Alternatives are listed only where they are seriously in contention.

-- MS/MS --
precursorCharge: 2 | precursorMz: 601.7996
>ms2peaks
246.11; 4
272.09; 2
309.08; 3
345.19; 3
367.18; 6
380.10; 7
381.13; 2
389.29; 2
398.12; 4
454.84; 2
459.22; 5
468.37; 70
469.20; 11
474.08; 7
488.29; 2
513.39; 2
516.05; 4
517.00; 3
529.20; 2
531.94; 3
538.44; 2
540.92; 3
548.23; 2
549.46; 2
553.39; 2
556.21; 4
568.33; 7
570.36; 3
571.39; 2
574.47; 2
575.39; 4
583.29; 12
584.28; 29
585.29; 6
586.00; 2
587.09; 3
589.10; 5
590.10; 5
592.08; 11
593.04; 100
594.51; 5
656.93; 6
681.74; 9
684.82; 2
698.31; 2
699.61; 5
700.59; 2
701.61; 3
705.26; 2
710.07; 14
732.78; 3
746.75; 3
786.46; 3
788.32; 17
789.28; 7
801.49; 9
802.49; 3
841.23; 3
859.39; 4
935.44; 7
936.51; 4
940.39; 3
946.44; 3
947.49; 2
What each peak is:
246.11  y2
345.19  y3
788.32  y6
859.39  y7
946.44  y8
398.12  b5-NH3
583.29  b6-H2O
940.39  b9-NH3
584.28  b6-NH3 or y5-H2O
593.04  parent-H2O²⁺
789.28  y6 iso1
947.49  y8 iso1
Peptide matches:
1) QGASAWQEVAR: high
Elemental formula: C51H79N17O17 | Precursor error: +0.6 ppm | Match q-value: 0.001 | From protein: Uncharacterized protein (CHLRE_12g535350v5, A0A2K3D540) | Location: 583-593 | Neutral mass: 1201.585 Da | Stretches of unproven order: Q1-A3, W6-E8, A10-R11

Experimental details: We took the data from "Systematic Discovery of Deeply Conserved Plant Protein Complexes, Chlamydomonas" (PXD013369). The sample comes from Chlamydomonas reinhardtii. Conditions of this sample: run type: fraction series; strain: UTEX 2337 (cell wall-less); material: whole cells; extract: nuclear extract (CelLytic PN kit); method: size exclusion fractionation (BioSep-SEC-s4000), Orbitrap Fusion; fraction: 14. Proteins were cut into peptides with trypsin. MS2 resolution: low (0.5 m/z tolerance).